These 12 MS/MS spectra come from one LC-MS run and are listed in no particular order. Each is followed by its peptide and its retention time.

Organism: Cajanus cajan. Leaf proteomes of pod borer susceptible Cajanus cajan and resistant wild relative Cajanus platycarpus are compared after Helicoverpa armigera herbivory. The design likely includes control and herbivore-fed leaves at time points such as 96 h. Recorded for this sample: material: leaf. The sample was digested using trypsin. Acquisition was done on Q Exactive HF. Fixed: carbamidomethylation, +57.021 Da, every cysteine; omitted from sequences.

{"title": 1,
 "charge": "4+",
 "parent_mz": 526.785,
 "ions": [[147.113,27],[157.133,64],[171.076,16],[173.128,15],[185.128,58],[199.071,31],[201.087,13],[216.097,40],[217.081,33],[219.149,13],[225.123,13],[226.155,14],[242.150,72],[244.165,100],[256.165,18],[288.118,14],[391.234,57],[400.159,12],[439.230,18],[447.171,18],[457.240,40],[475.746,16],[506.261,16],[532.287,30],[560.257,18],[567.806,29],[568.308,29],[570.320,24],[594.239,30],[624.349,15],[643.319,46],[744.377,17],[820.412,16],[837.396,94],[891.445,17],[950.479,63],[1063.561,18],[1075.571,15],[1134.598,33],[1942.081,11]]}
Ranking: {"IQSQLSEALALIGHHDFPK": "99%"}
Ions assigned: 147.113 y1, 244.165 y2, 391.234 y3, 506.261 y4, 643.319 y5, 837.396 y7, 950.479 y8, 475.746 y8 2+, 1063.561 y9, 532.287 y9 2+, 1134.598 y10, 567.806 y10 2+, 624.349 y11 2+, 242.150 b2, 457.240 b4, 570.320 b5, 226.155 y2-H2O, 225.123 b2-NH3, 439.230 b4-H2O, 157.133 internal-AL-CO, 185.128 internal-AL, 199.071 internal-SE-H2O, 201.087 internal-EA, 216.097 internal-QS, 217.081 internal-SE, 256.165 internal-ALA, 288.118 internal-SEA, 400.159 internal-HDF, 447.171 internal-GHHD, 568.308 y10 2+ M+1
Eluted at 93.6 min

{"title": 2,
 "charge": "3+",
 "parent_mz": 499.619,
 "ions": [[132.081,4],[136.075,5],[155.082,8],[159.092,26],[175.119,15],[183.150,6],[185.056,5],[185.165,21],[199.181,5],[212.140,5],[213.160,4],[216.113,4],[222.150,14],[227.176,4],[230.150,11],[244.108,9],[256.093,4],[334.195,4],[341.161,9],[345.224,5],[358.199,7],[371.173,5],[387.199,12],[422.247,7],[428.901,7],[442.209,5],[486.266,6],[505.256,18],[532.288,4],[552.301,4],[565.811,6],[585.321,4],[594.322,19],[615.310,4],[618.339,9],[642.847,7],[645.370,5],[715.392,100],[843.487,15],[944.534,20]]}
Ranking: {"LVPGWTKPICIGR": "99%"}
Ions assigned: 175.119 y1, 345.224 y3, 505.256 y4, 618.339 y5, 715.392 y6, 358.199 y6 2+, 843.487 y7, 422.247 y7 2+, 944.534 y8, 565.811 y9 2+, 594.322 y10 2+, 642.847 y11 2+, 428.901 y11 3+, 213.160 b2, 585.321 y10-H2O 2+, 185.165 a2, 155.082 internal-PG, 212.140 internal-TK-H2O, 216.113 internal-GW-CO, 230.150 internal-TK, 244.108 internal-GW, 341.161 internal-PGW, 371.173 internal-PIC, 442.209 internal-PGWT, 159.092 Imm-W
Eluted at 70.4 min

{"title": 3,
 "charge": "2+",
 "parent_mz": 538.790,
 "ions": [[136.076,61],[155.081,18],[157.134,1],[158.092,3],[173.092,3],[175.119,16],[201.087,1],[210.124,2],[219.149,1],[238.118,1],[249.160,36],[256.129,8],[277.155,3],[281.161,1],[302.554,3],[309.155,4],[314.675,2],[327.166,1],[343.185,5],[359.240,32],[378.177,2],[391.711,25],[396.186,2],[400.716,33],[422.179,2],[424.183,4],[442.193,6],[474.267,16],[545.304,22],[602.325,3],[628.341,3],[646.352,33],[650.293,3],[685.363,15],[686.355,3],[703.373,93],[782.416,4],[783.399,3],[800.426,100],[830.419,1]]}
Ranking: {"LYPGTADALR": "99%"}
Ions assigned: 175.119 y1, 359.240 y3, 474.267 y4, 545.304 y5, 646.352 y6, 703.373 y7, 800.426 y8, 400.716 y8 2+, 277.155 b2, 158.092 y1-NH3, 628.341 y6-H2O, 314.675 y6-H2O 2+, 685.363 y7-H2O, 343.185 y7-H2O 2+, 782.416 y8-H2O, 783.399 y8-NH3, 391.711 y8-H2O 2+, 249.160 a2, 155.081 internal-PG, 173.092 internal-TA, 238.118 internal-PGT-H2O, 256.129 internal-PGT, 327.166 internal-PGTA, 442.193 internal-PGTAD, 136.076 Imm-Y
Eluted at 51.0 min

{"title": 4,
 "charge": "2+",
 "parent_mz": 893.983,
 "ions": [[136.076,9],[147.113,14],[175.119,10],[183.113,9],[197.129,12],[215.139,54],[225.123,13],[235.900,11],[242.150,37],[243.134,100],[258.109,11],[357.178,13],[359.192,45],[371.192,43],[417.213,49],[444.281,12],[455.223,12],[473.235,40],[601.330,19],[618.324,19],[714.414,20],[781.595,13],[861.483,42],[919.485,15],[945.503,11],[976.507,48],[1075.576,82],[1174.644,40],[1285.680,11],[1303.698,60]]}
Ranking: {"LELQEVVDFLKNPDK": "98%"}
Ions assigned: 147.113 y1, 359.192 y3, 473.235 y4, 601.330 y5, 714.414 y6, 861.483 y7, 976.507 y8, 1075.576 y9, 1174.644 y10, 1303.698 y11, 243.134 b2, 455.223 y4-H2O, 1285.680 y11-H2O, 225.123 b2-H2O, 215.139 a2, 242.150 internal-LQ, 258.109 internal-QE, 357.178 internal-QEV, 371.192 internal-ELQ
Eluted at 103.2 min

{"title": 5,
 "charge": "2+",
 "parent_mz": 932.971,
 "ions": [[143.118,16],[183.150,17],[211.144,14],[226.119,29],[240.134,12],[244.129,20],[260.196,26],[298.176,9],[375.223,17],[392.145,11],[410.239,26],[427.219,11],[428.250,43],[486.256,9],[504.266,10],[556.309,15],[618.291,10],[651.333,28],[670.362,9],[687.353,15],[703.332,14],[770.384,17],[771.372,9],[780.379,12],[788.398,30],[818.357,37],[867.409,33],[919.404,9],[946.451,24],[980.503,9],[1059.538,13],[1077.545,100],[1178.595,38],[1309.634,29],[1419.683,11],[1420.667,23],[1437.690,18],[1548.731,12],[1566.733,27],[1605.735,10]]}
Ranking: {"GLKEQMTPLSEFEDKL": "99%"}
Ions assigned: 260.196 y2, 375.223 y3, 504.266 y4, 651.333 y5, 780.379 y6, 867.409 y7, 1077.545 y9, 1178.595 y10, 1309.634 y11, 1437.690 y12, 1566.733 y13, 428.250 b4, 556.309 b5, 687.353 b6, 788.398 b7, 1605.735 b14, 486.256 y4-H2O, 1059.538 y9-H2O, 1419.683 y12-H2O, 1420.667 y12-NH3, 1548.731 y13-H2O, 410.239 b4-H2O, 770.384 b7-H2O, 771.372 b7-NH3, 143.118 a2, 183.150 internal-PL-CO, 211.144 internal-PL, 244.129 internal-DK, 298.176 internal-PLS, 392.145 internal-FED, 427.219 internal-PLSE, 703.332 internal-PLSEFE
Eluted at 88.3 min

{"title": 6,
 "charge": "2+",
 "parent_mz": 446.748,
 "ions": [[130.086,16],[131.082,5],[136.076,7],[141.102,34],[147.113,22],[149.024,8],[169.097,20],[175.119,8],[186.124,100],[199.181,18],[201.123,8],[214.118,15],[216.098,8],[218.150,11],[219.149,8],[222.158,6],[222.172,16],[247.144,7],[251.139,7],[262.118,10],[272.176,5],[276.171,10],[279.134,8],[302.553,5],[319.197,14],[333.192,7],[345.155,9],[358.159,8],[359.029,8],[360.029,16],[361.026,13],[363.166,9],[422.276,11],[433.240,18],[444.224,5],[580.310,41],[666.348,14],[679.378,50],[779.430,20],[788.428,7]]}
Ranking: {"NVVFNTAK": "99%"}
Ions assigned: 147.113 y1, 218.150 y2, 319.197 y3, 433.240 y4, 580.310 y5, 679.378 y6, 214.118 b2, 130.086 y1-NH3, 201.123 y2-NH3, 186.124 a2, 216.098 internal-NT, 219.149 internal-VF-CO, 247.144 internal-VF, 262.118 internal-FN, 345.155 internal-FNT-H2O, 363.166 internal-FNT
Eluted at 38.7 min

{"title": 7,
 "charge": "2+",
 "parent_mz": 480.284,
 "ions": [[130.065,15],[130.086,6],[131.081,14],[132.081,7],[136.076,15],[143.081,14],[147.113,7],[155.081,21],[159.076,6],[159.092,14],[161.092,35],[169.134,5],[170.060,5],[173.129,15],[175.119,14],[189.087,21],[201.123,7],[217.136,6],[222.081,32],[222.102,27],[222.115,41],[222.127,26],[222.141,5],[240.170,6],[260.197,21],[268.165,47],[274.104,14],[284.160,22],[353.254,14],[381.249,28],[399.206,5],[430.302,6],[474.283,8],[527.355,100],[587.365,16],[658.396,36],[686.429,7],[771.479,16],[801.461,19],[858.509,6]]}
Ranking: {"TSLMPGILK": "99%"}
Ions assigned: 147.113 y1, 260.197 y2, 430.302 y4, 527.355 y5, 658.396 y6, 771.479 y7, 858.509 y8, 189.087 b2, 130.086 y1-NH3, 284.160 b3-H2O, 161.092 a2, 268.165 internal-PGI, 381.249 internal-PGIL, 399.206 internal-LMPG
Eluted at 74.4 min

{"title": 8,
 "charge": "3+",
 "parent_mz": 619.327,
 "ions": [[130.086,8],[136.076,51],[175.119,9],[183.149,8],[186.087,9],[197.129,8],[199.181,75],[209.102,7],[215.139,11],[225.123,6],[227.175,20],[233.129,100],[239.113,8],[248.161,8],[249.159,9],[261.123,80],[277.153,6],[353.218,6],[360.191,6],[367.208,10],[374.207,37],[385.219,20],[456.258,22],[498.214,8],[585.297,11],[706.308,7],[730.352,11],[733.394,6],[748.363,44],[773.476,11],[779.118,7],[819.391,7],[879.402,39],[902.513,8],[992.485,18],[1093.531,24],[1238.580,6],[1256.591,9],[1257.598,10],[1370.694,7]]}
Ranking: {"LLPYLYTLMYEAHTK": "99%"}
Ions assigned: 248.161 y2, 385.219 y3, 456.258 y4, 585.297 y5, 748.363 y6, 879.402 y7, 992.485 y8, 1093.531 y9, 1256.591 y10, 227.175 b2, 130.086 y1-NH3, 367.208 y3-H2O, 730.352 y6-H2O, 1238.580 y10-H2O, 199.181 a2, 197.129 internal-TL-H2O, 209.102 internal-AH, 215.139 internal-TL, 233.129 internal-PY-CO, 239.113 internal-HT, 249.159 internal-YL-CO, 261.123 internal-PY, 277.153 internal-YL, 374.207 internal-LPY, 136.076 Imm-Y, 1257.598 y10 M+1
Eluted at 102.0 min

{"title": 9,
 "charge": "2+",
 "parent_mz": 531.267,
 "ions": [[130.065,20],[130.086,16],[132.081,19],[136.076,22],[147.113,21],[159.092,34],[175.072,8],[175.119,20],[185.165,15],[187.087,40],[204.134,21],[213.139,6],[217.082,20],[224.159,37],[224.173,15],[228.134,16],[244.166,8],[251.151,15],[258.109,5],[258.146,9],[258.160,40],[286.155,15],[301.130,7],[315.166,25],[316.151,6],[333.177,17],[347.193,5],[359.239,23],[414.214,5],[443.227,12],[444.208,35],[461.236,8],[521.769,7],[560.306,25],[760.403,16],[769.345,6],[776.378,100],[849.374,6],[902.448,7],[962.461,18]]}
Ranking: {"VWSEVQEGK": "99%"}
Ions assigned: 147.113 y1, 204.134 y2, 333.177 y3, 461.236 y4, 560.306 y5, 776.378 y7, 962.461 y8, 286.155 b2, 130.086 y1-NH3, 315.166 y3-H2O, 316.151 y3-NH3, 443.227 y4-H2O, 444.208 y4-NH3, 258.160 a2, 217.082 internal-SE, 228.134 internal-VQ, 258.109 internal-QE, 159.092 Imm-W
Eluted at 37.0 min

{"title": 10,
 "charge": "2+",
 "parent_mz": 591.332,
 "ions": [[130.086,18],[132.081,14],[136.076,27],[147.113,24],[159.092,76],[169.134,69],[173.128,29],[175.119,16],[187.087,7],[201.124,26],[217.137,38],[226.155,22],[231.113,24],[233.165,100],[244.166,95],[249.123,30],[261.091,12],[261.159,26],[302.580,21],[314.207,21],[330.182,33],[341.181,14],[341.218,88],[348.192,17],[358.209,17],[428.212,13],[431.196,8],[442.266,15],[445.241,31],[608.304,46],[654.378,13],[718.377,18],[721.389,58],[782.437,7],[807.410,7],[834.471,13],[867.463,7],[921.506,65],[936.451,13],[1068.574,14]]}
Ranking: {"LFSLLYSNPK": "99%"}
Ions assigned: 147.113 y1, 244.166 y2, 358.209 y3, 445.241 y4, 608.304 y5, 721.389 y6, 834.471 y7, 921.506 y8, 1068.574 y9, 261.159 b2, 348.192 b3, 130.086 y1-NH3, 226.155 y2-H2O, 341.181 y3-NH3, 428.212 y4-NH3, 330.182 b3-H2O, 233.165 a2, 173.128 internal-SL-CO, 201.124 internal-SL, 314.207 internal-SLL, 136.076 Imm-Y
Eluted at 81.2 min

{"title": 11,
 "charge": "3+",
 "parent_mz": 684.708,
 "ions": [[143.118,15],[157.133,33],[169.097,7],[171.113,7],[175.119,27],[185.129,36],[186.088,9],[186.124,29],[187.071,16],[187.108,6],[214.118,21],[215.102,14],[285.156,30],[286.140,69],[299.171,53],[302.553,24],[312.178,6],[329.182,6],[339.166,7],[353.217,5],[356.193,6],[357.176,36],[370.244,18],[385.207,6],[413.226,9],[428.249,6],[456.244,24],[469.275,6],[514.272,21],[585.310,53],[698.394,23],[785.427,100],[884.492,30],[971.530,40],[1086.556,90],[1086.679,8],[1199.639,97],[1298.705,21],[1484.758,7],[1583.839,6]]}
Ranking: {"LANVAVDAVLDSVSIATTHR": "99%"}
Ions assigned: 175.119 y1, 312.178 y2, 413.226 y3, 514.272 y4, 585.310 y5, 698.394 y6, 785.427 y7, 884.492 y8, 971.530 y9, 1086.556 y10, 1199.639 y11, 1298.705 y12, 1484.758 y14, 1583.839 y15, 185.129 b2, 299.171 b3, 469.275 b5, 157.133 a2, 143.118 internal-VA-CO, 169.097 internal-SV-H2O, 171.113 internal-VA, 186.088 internal-AN, 186.124 internal-NV-CO, 187.071 internal-DA, 187.108 internal-SV, 214.118 internal-NV, 215.102 internal-VD, 285.156 internal-ANV, 286.140 internal-AVD, 356.193 internal-ANVA, 357.176 internal-AVDA, 385.207 internal-VAVD
Eluted at 104.5 min

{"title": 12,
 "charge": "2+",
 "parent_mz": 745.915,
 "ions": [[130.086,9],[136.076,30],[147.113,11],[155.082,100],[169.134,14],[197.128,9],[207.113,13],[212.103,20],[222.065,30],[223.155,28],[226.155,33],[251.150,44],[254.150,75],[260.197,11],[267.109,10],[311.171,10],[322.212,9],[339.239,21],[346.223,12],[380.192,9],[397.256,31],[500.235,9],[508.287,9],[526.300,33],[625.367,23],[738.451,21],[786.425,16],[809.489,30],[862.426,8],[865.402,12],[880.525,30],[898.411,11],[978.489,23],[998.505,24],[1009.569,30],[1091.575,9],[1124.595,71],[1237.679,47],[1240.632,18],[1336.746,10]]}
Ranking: {"GPVIDEAALVEHLK": "99%"}
Ions assigned: 147.113 y1, 260.197 y2, 397.256 y3, 526.300 y4, 625.367 y5, 738.451 y6, 809.489 y7, 880.525 y8, 1009.569 y9, 1124.595 y10, 1237.679 y11, 1336.746 y12, 155.082 b2, 254.150 b3, 130.086 y1-NH3, 508.287 y4-H2O, 226.155 a3, 169.134 internal-PV-CO, 197.128 internal-PV, 223.155 internal-HL-CO, 251.150 internal-HL, 267.109 internal-EH, 380.192 internal-EHL
Eluted at 77.1 min